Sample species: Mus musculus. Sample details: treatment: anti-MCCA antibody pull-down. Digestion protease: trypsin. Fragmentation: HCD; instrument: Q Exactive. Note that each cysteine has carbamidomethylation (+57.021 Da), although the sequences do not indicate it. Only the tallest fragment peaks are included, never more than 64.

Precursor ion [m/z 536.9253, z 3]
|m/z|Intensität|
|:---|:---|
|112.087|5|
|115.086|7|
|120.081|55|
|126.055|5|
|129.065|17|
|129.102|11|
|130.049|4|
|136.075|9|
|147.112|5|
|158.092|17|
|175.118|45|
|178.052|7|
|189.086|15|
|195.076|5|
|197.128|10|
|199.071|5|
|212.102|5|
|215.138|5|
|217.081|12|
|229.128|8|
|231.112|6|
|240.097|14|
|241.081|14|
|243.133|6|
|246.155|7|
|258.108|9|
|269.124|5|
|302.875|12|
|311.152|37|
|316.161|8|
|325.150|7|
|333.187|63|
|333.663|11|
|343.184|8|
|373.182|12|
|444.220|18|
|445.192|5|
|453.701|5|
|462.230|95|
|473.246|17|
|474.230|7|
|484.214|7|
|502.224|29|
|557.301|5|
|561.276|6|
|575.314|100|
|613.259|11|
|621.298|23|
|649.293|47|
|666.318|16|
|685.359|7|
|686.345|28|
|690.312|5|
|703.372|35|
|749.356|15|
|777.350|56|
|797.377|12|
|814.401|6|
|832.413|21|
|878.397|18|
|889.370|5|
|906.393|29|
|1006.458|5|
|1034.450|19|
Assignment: SEREFQEQLESAR (confidence 99%)
Formula: C66H105N21O26
Monoisotopic mass: 1607.7540 Da
Precursor mass error: +0.1 ppm
Share of listed intensity explained: 79%
Backbone bonds with an ion: 11 of 12
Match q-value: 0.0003
Species: Mus musculus
Precursor neutral mass: 1607.754 Da
Matched peaks: {"575.314": "y5", "462.230": "y4", "333.187": "y3", "777.350": "b6", "120.081": "immonium F", "649.293": "b5", "175.118": "y1", "703.372": "y6", "502.224": "b4", "906.393": "b7", "686.345": "y6-NH3", "621.298": "a5", "832.413": "y7", "1034.450": "b8", "878.397": "a7", "444.220": "y4-H2O", "158.092": "y1-NH3", "189.086": "a2", "749.356": "a6", "240.097": "QE-H2O internal", "373.182": "b3", "217.081": "b2", "258.108": "QE internal", "316.161": "y3-NH3", "343.184": "y6-H2O++", "229.128": "y2-NH3", "246.155": "y2", "474.230": "a4", "685.359": "y6-H2O", "484.214": "b4-H2O", "325.150": "b5++", "561.276": "REFQ internal", "814.401": "y7-H2O", "243.133": "LE internal", "112.087": "immonium R-NH3", "215.138": "LE-CO internal", "453.701": "b7++", "1006.458": "a8", "199.071": "b2-H2O", "889.370": "b7-NH3", "557.301": "y5-H2O"}